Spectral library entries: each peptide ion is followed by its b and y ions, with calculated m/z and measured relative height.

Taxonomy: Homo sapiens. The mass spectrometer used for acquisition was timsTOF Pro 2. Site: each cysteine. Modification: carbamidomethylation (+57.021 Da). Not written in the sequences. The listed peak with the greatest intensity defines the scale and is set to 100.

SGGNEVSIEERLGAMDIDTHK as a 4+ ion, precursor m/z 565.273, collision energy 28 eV
307.169	83	y5++
385.219	93	y3
430.203	72	y7++
445.168	100	b5
500.246	81	y4
544.236	74	b6
613.330	96	y5
628.824	81	y11++
631.268	39	b7
693.346	80	y12++
728.357	54	y6
744.352	17	b8
757.867	88	y13++
814.409	68	y14++
857.925	70	y15++
907.459	82	y16++
930.435	49	y8
937.433	36	b18++
1271.623	55	b12

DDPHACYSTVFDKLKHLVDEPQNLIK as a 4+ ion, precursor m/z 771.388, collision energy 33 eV
356.721	100	y6++
473.672	7	b8++
536.210	44	b5
615.382	37	y5
653.362	97	y11++
712.435	81	y6
717.409	68	y12++
841.478	64	y7
859.304	52	b7
895.512	27	y15++
946.336	44	b8
956.505	71	y8
957.944	53	b16++
969.046	74	y16++
1014.486	53	b17++
1047.384	26	b9
1055.573	36	y9
1069.104	61	y18++
1146.452	32	b10
1186.055	6	b20++

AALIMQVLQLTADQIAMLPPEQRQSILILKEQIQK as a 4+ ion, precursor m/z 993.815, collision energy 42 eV
256.166	68	b3
323.182	20	y5++
369.250	78	b4
500.290	17	b5
516.314	2	y4
628.349	61	b6
645.357	17	y5
727.417	82	b7
773.452	12	y6
840.501	12	b8
863.023	17	y14++
886.536	17	y7
968.560	11	b9
976.070	14	y16++
999.620	12	y8
1024.597	100	y17++
1081.139	40	y18++
1081.644	22	b10
1112.704	11	y9
1146.659	36	y19++
1182.178	25	y20++
1182.692	12	b11
1225.788	10	y10
1238.720	27	y21++
1302.749	13	y22++
1360.262	14	y23++
1368.755	19	b13
1395.781	15	y24++
1446.305	19	y25++
1496.814	10	b14
1502.847	10	y26++
1609.898	10	b15
1672.952	18	y29++
1680.935	4	b16

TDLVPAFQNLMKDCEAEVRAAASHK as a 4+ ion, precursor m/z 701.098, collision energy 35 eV
217.082	80	b2
284.172	34	y2
330.166	56	b3
429.234	60	b4
722.336	71	y13++
744.393	27	b7
786.383	100	y14++
851.904	63	y15++
908.446	36	y16++
965.467	87	y17++
1099.578	53	b10

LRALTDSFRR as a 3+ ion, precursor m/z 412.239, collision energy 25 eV
283.164	100	y4++
340.677	5	y5++
341.230	50	b3
391.201	54	y6++
447.743	54	y7++
454.314	56	b4
478.288	74	y3
483.262	53	y8++
530.799	66	b9++
555.361	78	b5
565.320	27	y4
670.388	73	b6
680.347	36	y5
757.420	36	b7

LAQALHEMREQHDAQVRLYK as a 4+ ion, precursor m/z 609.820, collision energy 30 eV
313.187	35	b3
339.719	66	y5++
384.224	13	b4
403.748	73	y6++
439.266	79	y7++
565.309	100	y9++
579.361	64	y4
634.367	30	b6
678.430	56	y5
693.860	37	y11++
722.859	43	b12++
763.410	54	b7
780.373	52	b13++
806.488	75	y6
815.891	52	b14++
877.525	15	y7
901.952	41	y14++
970.481	69	y15++
992.552	49	y8
1027.023	47	y16++
1062.542	69	y17++
1386.712	16	y11

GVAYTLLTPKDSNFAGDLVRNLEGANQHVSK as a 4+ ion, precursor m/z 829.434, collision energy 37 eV
228.134	29	b3
391.198	41	b4
470.272	34	y4
492.245	32	b5
605.329	52	b6
676.855	51	y12++
680.859	36	b13++
712.374	46	y6
718.413	24	b7
726.389	29	y13++
754.393	72	b14++
783.411	58	y7
819.461	13	b8
840.432	29	y8
840.445	28	y15++
868.956	99	y16++
904.474	100	y17++
978.008	38	y18++
982.012	43	b19++
1035.030	28	y19++
1078.546	30	y20++
1136.059	64	y21++
1246.668	21	b12
1248.633	17	y23++
1299.157	26	y24++
1412.241	28	y26++

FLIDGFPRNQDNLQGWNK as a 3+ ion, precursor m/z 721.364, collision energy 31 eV
261.156	22	y2
261.160	29	b2
374.244	19	b3
489.271	24	b4
504.257	24	y4
546.292	23	b5
632.315	17	y5
652.325	32	b11++
686.839	45	y11++
693.361	3	b6
709.347	28	b12++
735.366	23	y12++
808.900	31	y13++
837.411	48	y14++
859.442	13	y7
894.924	75	y15++
951.466	100	y16++
951.468	99	b16++
974.469	10	y8
1008.008	56	y17++
1008.490	17	b17++
1216.571	2	y10
1417.686	20	b12

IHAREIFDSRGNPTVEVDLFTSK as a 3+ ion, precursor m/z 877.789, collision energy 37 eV
482.261	6	y4
595.345	55	y5
641.836	100	b11++
825.428	62	y15++
847.442	74	b15++
911.963	51	b16++
982.510	75	b8
1019.011	15	b18++
1149.087	70	b20++
1243.127	51	b22++

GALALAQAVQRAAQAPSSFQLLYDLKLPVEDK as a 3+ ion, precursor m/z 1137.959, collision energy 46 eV
426.271	40	b5
587.304	76	y5
700.388	14	y6
710.905	100	b15++
941.567	49	y8
996.538	48	y17++
1040.568	22	b21++
1458.285	30	y26++

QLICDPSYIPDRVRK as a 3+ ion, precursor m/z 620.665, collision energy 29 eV
242.150	30	b2
355.234	38	b3
385.735	38	y6++
567.325	33	y9++
615.851	76	y10++
630.292	20	b5
673.365	61	y11++
673.410	9	y5
753.380	100	y12++
809.922	74	y13++
866.464	45	y14++
883.547	12	y7

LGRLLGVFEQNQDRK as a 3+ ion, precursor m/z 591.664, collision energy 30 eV
303.214	54	y2
355.240	34	b7++
394.704	48	y6++
418.241	29	y3
493.295	63	b9++
532.760	100	y8++
546.299	45	y4
553.382	39	b5
557.324	35	b10++
582.294	44	y9++
610.404	40	b6
610.805	56	y10++
660.342	83	y5
709.472	67	b7
788.401	51	y6
813.939	50	b14++
856.540	53	b8
917.444	47	y7
985.583	73	b9
1064.512	49	y8
1113.641	16	b10
1227.684	5	b11

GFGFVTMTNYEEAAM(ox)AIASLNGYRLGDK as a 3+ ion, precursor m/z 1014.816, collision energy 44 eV
409.187	49	b4
508.255	100	b5
597.317	80	y11++
609.303	53	b6
740.344	66	b7
762.896	89	y14++
808.431	35	y7
841.391	48	b8
1044.507	41	y19++
1101.528	56	y20++
1152.052	75	y21++
1217.573	40	y22++
1268.096	75	y23++
1306.711	42	y12
1317.630	59	y24++

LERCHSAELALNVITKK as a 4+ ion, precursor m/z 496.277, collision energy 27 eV
245.173	51	y4++
275.208	40	y2
376.255	71	y3
392.182	56	b6++
427.701	47	b7++
489.340	79	y4
492.222	98	b8++
500.332	49	y9++
548.764	81	b9++
559.266	43	b4
584.282	100	b10++
588.408	30	y5
600.372	24	y11++
640.824	72	b11++
643.888	55	y12++
696.325	36	b5
697.846	59	b12++
702.451	33	y6
747.380	54	b13++
783.357	30	b6
815.535	23	y7
854.394	29	b7
870.483	23	y15++
886.572	27	y8
983.436	28	b8
1167.557	19	b10